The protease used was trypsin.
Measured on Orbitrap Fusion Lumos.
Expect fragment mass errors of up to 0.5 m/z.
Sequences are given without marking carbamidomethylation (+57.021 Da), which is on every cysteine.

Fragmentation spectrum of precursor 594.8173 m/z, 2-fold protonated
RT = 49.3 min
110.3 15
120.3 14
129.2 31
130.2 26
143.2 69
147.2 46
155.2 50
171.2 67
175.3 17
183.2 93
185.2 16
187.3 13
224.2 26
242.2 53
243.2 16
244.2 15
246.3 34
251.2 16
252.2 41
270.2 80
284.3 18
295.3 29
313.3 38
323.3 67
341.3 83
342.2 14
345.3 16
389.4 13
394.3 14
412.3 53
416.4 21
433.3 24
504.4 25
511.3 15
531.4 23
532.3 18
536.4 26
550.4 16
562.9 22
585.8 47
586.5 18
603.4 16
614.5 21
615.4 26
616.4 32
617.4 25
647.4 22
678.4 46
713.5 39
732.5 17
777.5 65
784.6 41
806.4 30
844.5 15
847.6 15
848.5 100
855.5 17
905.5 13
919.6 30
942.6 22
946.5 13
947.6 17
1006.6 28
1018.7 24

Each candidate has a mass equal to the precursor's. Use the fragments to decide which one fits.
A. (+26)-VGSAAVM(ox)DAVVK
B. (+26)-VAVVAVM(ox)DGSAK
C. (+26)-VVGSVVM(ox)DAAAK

Option: A; peptide: (+26)-VGSAAVM(ox)DAVVK. Match counts for b and y ions: 18 for A, 2 for B and 2 for C.

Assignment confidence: good, 90%
Ions assigned:
* 147.2 = y1
* 246.3 = y2
* 345.3 = y3
* 416.4 = y4
* 531.4 = y5
* 678.4 = y6
* 777.5 = y7
* 389.4 = y7²⁺
* 848.5 = y8
* 919.6 = y9
* 1006.6 = y10
* 183.2 = b2
* 270.2 = b3
* 341.3 = b4
* 412.3 = b5
* 511.3 = b6
* 844.5 = b9
* 129.2 = y1-H2O
* 252.2 = b3-H2O
* 323.3 = b4-H2O
* 394.3 = b5-H2O
* 155.2 = a2
* 242.2 = a3
* 313.3 = a4
* 585.8 = precursor-H2O²⁺